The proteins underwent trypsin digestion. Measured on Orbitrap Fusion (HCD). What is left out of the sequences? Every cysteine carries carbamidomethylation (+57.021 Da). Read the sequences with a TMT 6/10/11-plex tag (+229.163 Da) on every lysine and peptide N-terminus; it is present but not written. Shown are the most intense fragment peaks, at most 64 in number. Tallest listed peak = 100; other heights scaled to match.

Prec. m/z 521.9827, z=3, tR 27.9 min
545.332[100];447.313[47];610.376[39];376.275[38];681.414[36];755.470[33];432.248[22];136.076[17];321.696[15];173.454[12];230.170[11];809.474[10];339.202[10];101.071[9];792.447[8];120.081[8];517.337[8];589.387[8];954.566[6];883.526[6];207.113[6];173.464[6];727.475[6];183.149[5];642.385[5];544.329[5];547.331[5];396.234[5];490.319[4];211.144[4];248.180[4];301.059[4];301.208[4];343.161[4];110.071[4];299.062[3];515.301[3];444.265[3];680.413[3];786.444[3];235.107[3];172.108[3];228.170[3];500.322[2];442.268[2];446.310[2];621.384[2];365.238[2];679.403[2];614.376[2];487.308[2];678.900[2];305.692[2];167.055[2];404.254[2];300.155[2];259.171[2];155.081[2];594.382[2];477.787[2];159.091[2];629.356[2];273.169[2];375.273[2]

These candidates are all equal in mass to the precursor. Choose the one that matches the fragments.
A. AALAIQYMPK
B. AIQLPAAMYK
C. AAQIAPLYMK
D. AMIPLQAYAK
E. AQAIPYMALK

Option D, AMIPLQAYAK. The b and y ions that match come to 2 for A, 2 for B, 2 for C, 13 for D and 2 for E.

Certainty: 99%
Fragment ions: 101.071 = imm Q, 136.076 = imm Y, 183.149 = int IP-CO, 207.113 = int AY-CO, 211.144 = int IP, 230.170 = tag ion, 235.107 = int AY, 301.208 = b1, 305.692 = y3^2, 339.202 = int PLQ, 376.275 = y1, 404.254 = a2, 432.248 = b2, 447.313 = y2, 517.337 = a3, 545.332 = b3, 610.376 = y3, 642.385 = b4, 681.414 = y4, 727.475 = a5, 755.470 = b5, 792.447 = y5-NH3, 809.474 = y5, 883.526 = b6, 954.566 = b7